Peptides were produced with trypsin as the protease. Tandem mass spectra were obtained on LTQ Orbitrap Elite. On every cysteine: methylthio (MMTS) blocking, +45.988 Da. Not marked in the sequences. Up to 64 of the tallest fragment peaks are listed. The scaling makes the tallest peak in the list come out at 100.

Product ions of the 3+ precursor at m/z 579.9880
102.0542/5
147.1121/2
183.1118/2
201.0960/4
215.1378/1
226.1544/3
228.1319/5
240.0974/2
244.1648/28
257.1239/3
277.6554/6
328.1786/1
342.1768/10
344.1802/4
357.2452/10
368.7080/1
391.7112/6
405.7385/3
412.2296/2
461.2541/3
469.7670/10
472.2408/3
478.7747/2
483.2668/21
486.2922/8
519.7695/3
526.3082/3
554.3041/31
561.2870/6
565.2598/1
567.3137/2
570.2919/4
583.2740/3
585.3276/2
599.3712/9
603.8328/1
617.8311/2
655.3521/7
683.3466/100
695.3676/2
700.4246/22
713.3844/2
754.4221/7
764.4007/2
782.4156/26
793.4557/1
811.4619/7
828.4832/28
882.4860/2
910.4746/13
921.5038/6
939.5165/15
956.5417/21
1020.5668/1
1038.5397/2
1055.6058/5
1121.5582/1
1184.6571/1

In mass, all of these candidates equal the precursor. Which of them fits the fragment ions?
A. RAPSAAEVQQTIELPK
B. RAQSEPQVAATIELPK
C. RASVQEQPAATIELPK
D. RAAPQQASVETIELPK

The answer is A. Matching the b and y ions to the spectrum gives 23 for A, 9 for B, 9 for C and 9 for D.

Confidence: confident
Marked peaks: b7+ 683.3466 | b6+ 554.3041 | y7+ 828.4832 | y2+ 244.1648 | b8+ 782.4156 | y6+ 700.4246 | b5+ 483.2668 | y8+ 956.5417 | y8-NH3+ 939.5165 | b9+ 910.4746 | y8-H2O++ 469.7670 | y3+ 357.2452 | b7++ 342.1768 | y5+ 599.3712 | y4+ 486.2922 | y12-NH3++ 655.3521 | y7-NH3+ 811.4619 | a8+ 754.4221 | b6++ 277.6554 | b8++ 391.7112 | b11-H2O++ 561.2870 | immonium E 102.0542 | int(VQ) 228.1319 | y9+ 1055.6058 | b11++ 570.2919 | int(TIE) 344.1802 | int(QTIE) 472.2408 | a6+ 526.3082 | y7-H2O++ 405.7385 | int(QQ) 257.1239 | y2-H2O+ 226.1544 | b10++ 519.7695 | b10+ 1038.5397 | y1+ 147.1121 | y8++ 478.7747 | b4+ 412.2296 | b12-H2O++ 617.8311 | b8-H2O+ 764.4007 | int(TI) 215.1378 | b11-H2O+ 1121.5582 | y10+ 1184.6571